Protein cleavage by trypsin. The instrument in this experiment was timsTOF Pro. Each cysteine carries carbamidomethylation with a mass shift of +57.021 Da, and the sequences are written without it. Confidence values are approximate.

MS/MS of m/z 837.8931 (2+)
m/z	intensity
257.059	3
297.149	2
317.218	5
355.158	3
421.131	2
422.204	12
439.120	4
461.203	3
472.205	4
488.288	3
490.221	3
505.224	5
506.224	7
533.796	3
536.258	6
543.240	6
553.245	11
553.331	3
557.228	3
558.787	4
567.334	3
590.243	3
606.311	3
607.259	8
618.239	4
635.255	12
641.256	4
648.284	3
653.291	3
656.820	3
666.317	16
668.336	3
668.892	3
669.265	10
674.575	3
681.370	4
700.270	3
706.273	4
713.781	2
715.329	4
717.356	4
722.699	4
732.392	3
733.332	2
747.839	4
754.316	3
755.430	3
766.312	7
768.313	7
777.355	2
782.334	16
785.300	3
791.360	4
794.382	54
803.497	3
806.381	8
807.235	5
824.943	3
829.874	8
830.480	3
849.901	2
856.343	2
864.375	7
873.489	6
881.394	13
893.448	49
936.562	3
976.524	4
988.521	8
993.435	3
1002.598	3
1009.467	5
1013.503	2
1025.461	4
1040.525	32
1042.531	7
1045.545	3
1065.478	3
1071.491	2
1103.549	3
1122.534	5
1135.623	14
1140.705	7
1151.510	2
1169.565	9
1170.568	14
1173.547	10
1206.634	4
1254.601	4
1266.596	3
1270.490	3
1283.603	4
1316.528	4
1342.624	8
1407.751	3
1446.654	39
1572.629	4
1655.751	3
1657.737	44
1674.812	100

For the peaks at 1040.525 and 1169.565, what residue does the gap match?
Peak-to-peak difference 129.040; matches glutamate (E), residue mass 129.043.

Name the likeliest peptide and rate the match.
IDYNEFVQLMM[+15.9949]QK
Assignment confidence: 0.95
Next best: none

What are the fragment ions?
422.204 [y3] | 506.224 [b4] | 553.245 [y4] | 618.239 [b5-NH3] | 635.255 [b5] | 666.317 [y5] | 715.329 [y11-NH3 2+] | 777.355 [y6-NH3] | 782.334 [b6] | 794.382 [y6] | 864.375 [b7-NH3] | 881.394 [b7] | 893.448 [y7] | 976.524 [y8-CH4SO] | 1009.467 [b8] | 1040.525 [y8] | 1122.534 [b9] | 1169.565 [y9] | 1266.596 [y10-NH3] | 1283.603 [y10] | 1446.654 [y11]